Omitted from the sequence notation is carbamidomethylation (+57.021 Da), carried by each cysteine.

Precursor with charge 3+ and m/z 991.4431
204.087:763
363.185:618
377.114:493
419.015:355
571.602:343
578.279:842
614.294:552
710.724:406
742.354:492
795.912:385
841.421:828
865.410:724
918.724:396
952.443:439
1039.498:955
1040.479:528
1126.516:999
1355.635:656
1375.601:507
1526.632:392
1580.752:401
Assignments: {"y(3)": 363.185, "internal NM(ox)D": 377.114, "y(5)": 578.279, "b(5)": 614.294, "b(6)": 742.354, "b(7)": 841.421, "y(8)": 865.410, "y(9)": 952.443, "y(10)": 1039.498, "y(11)": 1126.516, "y(13)": 1355.635, "b(12)": 1375.601}
Top hit: FHTDIQVNM(ox)DASAGNTQSSSSTVSQSEK (prob. 0.90)
Mods: oxidation on M9
Formula: C119H190N36O51S
Mass error: -0.9 ppm
Explained intensity: 67%
Bonds covered: 11 of 27
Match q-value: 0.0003
Taxon: Ramazzottius varieornatus
Precursor neutral mass: 2971.307 Da
Stretches of unproven order: F1-I5, N8-S12, A13-N15, T16-Q17, S21-V23, S24-Q25, S26-K28

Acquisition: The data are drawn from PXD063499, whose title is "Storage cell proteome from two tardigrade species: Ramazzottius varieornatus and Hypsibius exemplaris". Organisms in this study: Ramazzottius varieornatus and Hypsibius exemplaris. Storage cells from 100 starved adults per replicate isolated in HBSS, filtered (35 µm), processed with iST kit (lysis, trypsin digestion); nanoLC C18 120 min gradient, Orbitrap Exploris 480 with FAIMS (CV -45/-60), DDA HCD. Experimental condition: material: storage cells; treatment: starved 48 h. Proteins were subjected to digestion with trypsin. Instrument and fragmentation method: Orbitrap Exploris 480, HCD.